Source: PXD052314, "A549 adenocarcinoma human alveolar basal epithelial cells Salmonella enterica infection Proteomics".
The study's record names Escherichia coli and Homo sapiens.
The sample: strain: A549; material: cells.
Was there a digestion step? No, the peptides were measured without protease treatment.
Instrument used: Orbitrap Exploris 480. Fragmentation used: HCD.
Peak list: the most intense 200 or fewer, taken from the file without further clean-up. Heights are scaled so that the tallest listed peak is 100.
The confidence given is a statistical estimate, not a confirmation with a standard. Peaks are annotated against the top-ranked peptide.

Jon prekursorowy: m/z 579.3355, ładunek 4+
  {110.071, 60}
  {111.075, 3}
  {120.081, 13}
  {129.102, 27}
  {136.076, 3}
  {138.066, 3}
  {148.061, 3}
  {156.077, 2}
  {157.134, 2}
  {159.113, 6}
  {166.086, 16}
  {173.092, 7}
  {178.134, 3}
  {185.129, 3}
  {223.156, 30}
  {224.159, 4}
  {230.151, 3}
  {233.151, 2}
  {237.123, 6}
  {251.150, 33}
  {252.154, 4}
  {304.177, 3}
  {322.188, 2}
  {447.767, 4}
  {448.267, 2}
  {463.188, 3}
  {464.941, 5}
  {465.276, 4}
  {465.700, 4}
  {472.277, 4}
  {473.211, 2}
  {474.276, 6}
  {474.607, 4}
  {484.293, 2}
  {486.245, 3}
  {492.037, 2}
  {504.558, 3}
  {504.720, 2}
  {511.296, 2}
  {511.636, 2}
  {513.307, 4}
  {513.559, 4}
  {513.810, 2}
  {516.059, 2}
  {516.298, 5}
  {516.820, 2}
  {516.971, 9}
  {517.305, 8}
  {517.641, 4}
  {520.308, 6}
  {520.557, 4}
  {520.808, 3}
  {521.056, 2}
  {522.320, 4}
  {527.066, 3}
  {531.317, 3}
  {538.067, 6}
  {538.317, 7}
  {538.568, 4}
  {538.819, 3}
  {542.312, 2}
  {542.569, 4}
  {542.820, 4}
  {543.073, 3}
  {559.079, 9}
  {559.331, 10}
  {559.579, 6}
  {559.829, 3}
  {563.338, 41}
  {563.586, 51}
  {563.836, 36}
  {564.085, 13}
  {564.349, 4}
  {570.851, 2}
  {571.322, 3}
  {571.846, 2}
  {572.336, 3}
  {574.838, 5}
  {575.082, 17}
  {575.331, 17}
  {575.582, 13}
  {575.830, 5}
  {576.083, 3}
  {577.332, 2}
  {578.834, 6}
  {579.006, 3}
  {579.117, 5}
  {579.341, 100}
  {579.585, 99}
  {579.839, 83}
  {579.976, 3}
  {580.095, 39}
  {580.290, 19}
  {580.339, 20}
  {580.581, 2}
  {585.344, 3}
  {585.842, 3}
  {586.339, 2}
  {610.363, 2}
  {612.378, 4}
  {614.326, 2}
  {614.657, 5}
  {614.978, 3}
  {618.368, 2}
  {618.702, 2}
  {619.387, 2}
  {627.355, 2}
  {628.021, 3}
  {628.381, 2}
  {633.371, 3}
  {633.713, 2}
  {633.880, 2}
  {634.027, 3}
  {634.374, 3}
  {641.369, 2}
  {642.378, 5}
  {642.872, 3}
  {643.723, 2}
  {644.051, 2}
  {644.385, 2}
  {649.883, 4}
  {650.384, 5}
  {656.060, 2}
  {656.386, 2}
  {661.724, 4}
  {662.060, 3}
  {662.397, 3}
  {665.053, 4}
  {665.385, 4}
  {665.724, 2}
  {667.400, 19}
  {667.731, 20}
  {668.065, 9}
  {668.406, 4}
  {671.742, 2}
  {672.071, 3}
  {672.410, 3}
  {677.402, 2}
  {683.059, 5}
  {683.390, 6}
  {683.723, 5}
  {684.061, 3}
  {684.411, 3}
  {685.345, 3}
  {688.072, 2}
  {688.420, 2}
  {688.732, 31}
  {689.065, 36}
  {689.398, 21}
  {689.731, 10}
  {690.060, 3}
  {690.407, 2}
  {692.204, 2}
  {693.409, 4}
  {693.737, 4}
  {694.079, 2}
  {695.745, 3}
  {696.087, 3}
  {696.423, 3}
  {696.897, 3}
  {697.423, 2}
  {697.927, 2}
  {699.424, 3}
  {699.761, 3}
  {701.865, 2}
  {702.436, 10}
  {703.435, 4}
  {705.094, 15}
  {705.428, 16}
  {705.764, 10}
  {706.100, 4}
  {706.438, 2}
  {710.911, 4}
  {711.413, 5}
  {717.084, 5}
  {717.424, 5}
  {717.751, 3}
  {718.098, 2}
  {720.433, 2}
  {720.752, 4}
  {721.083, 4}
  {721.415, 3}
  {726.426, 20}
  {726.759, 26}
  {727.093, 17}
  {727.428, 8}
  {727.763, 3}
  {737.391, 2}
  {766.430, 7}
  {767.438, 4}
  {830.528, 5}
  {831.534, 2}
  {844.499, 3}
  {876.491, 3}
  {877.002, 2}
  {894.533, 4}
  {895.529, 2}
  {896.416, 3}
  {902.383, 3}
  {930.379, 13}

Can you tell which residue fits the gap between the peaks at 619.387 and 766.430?
The separation is 147.043, consistent with methionine (M) with oxidation at residue mass 147.035.

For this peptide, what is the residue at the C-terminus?
Phenylalanine, written F.

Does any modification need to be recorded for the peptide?
Yes, modified as follows: oxidation on M14.

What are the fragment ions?
166.086 = y1 +F; 237.123 = y2 +A; 619.387 = y5 +RII; 766.430 = y6 +M(ox); 894.533 = y7 +K; 447.767 = y7^2+; 516.298 = y8^2+ +H; 876.491 = y14^2+; 627.355 = y15^3+ +K; 665.053 = y16^3+ +L; 688.732 = y17^3+ +A; 726.426 = y18^3+ +L; 251.150 = b2 +HL; 322.188 = b3 +A; 642.378 = b11^2+; 710.911 = b12^2+ +H; 474.276 = b12^3+; 516.971 = b13^3+ +K; 693.409 = b17^3+; 717.084 = b18^3+ +A; 702.436 = y6-CH4SO; 830.528 = y7-CH4SO; 304.177 = b3-H2O; 633.371 = b11-H2O^2+; 223.156 = a2; 563.338 = parent-CH4SO^4+; 574.838 = parent-H2O^4+; 575.082 = parent-NH3^4+; 579.341 = parent^4+; 157.134 = internal-LA-CO; 185.129 = internal-LA; 110.071 = immonium H; 120.081 = immonium F; 111.075 = immonium H isotope; 224.159 = a2 isotope; 252.154 = b2 isotope; 448.267 = y7^2+ isotope; 474.607 = b12^3+ isotope; 517.305 = b13^3+ isotope; 517.641 = b13^3+ 2nd isotope; 563.586 = parent-CH4SO^4+ isotope; 563.836 = parent-CH4SO^4+ 2nd isotope; 564.085 = parent-CH4SO^4+ 3rd isotope; 575.331 = parent-NH3^4+ isotope; 575.582 = parent-NH3^4+ 2nd isotope; 575.830 = parent-NH3^4+ 3rd isotope; 665.385 = y16^3+ isotope; 665.724 = y16^3+ 2nd isotope; 689.065 = y17^3+ isotope; 689.398 = y17^3+ 2nd isotope; 689.731 = y17^3+ 3rd isotope; 693.737 = b17^3+ isotope; 703.435 = y6-CH4SO isotope; 711.413 = b12^2+ isotope; 717.424 = b18^3+ isotope; 726.759 = y18^3+ isotope; 727.093 = y18^3+ 2nd isotope; 727.428 = y18^3+ 3rd isotope; 767.438 = y6 isotope; 831.534 = y7-CH4SO isotope; 895.529 = y7 isotope

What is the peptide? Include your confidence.
HLALKHRQGKNHKM(ox)RIIAF, probability 99%

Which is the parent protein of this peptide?
26S proteasome non-ATPase regulatory subunit 4 (PSMD4, P55036, Homo sapiens), residues 94 to 112.

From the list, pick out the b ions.
b2, b3, b11, b12, b13, b17 and b18.